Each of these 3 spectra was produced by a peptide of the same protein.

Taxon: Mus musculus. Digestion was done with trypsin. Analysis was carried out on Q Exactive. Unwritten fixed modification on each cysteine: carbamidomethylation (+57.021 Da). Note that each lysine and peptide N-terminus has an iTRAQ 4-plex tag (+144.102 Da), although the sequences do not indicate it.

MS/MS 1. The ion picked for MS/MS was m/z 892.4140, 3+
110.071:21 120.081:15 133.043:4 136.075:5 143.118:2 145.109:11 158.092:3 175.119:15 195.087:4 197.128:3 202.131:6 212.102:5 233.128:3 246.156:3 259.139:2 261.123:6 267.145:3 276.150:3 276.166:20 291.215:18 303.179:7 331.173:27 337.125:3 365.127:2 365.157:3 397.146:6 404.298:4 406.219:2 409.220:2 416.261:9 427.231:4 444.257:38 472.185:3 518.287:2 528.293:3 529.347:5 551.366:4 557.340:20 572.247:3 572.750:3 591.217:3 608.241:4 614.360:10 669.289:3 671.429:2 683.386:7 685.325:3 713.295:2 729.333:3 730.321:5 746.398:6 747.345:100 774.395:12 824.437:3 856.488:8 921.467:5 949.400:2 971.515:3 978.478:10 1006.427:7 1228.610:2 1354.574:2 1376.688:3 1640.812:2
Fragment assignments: Imm-H (110.071), Imm-F (120.081), Imm-C(cam) (133.043), intact tag (145.109), y(1)-NH3+ (158.092), y(1)+ (175.119), internal HG (195.087), b(1)+ (202.131), internal PN (212.102), y(2)-NH3+ (259.139), y(2)+ (276.166), a(2)+ (303.179), b(2)+ (331.173), internal GCF (365.127), internal HGSD (397.146), a(3)+ (416.261), b(3)+ (444.257), internal PGGME (472.185), a(4)+ (529.347), b(4)+ (557.340), y(11)++ (572.247), y(11)++ isotope (572.750), internal PNHGSD (608.241), b(5)+ (614.360), y(13)-NH3++ (669.289), y(7)-H2O+ (729.333), y(7)-NH3+ (730.321), a(6)+ (746.398), y(7)+ (747.345), b(6)+ (774.395), b(7)+ (921.467), y(9)+ (949.400), b(8)+ (978.478), y(10)+ (1006.427), y(13)+ (1354.574)
Match: GELLGCFGLTEPNHGSDPGGMETR [0.99]

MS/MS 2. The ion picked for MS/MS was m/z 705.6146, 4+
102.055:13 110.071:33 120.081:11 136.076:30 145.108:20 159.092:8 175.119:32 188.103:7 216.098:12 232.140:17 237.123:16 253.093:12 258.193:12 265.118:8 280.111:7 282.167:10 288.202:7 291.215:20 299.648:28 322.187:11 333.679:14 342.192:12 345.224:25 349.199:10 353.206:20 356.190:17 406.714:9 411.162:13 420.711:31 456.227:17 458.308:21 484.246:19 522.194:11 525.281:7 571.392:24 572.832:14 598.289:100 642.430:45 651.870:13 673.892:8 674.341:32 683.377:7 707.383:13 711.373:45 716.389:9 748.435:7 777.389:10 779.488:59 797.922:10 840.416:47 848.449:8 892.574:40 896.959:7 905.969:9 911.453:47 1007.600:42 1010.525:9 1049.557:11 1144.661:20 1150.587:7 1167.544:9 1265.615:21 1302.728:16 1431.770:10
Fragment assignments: Imm-E (102.055), Imm-H (110.071), Imm-Y (136.076), intact tag (145.108), y(1)+ (175.119), internal NT-CO (188.103), internal NT (216.098), y(2)+ (232.140), internal TY-CO (237.123), internal HD (253.093), internal TY (265.118), b(1)+ (282.167), b(4)++ (299.648), internal IHA (322.187), y(3)+ (345.224), b(2)+ (353.206), b(5)++ (356.190), internal GTHD (411.162), b(6)++ (420.711), b(7)++ (456.227), y(4)+ (458.308), b(3)+ (484.246), y(5)+ (571.392), y(10)++ (572.832), b(4)+ (598.289), y(6)+ (642.430), y(12)++ (651.870), a(5)+ (683.377), y(13)-H2O++ (707.383), b(5)+ (711.373), y(13)++ (716.389), y(7)+ (779.488), y(14)++ (797.922), b(6)+ (840.416), y(15)++ (848.449), y(8)+ (892.574), y(16)-NH3++ (896.959), b(7)+ (911.453), y(9)+ (1007.600), b(8)+ (1010.525), y(10)+ (1144.661), y(12)+ (1302.728), y(13)+ (1431.770)
Match: HAMNLEAVNTYEGTHDIHALILGR [0.99]

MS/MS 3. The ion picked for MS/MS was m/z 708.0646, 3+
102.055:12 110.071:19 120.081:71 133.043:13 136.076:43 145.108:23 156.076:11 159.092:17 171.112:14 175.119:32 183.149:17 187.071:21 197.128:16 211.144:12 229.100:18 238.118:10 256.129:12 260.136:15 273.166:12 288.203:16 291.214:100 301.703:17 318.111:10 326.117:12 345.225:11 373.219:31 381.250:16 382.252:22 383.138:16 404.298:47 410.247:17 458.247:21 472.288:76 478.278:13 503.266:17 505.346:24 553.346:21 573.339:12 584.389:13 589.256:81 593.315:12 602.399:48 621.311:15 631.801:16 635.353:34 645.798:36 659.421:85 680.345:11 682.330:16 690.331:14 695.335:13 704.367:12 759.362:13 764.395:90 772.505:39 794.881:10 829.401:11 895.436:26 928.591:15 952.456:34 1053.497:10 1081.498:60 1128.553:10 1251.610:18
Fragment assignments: Imm-E (102.055), Imm-Y (136.076), intact tag (145.108), internal LG (171.112), internal GE (187.071), internal GPT-H2O (238.118), internal GPT (256.129), b(1)+ (260.136), y(1)+ (291.214), y(4)++ (301.703), internal EMG (318.111), a(2)+ (345.225), b(2)+ (373.219), y(2)+ (404.298), b(3)+ (472.288), y(3)+ (505.346), y(4)-H2O+ (584.389), y(4)+ (602.399), b(4)+ (635.353), y(5)+ (659.421), b(5)+ (764.395), y(6)+ (772.505), b(6)+ (895.436), y(8)+ (928.591), b(7)+ (952.456), a(8)+ (1053.497), b(8)+ (1081.498), b(10)+ (1251.610)
Match: DIVYEMGELGVLGPTIK [0.99]

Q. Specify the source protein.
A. Glutaryl-CoA dehydrogenase, mitochondrial (Gcdh, Q60759).

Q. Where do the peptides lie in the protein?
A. DIVYEMGELGVLGPTIK (95-111), GELLGCFGLTEPNHGSDPGGMETR (171-194), HAMNLEAVNTYEGTHDIHALILGR (403-426).

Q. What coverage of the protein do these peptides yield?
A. Of 438 residues, they cover 65 (15%).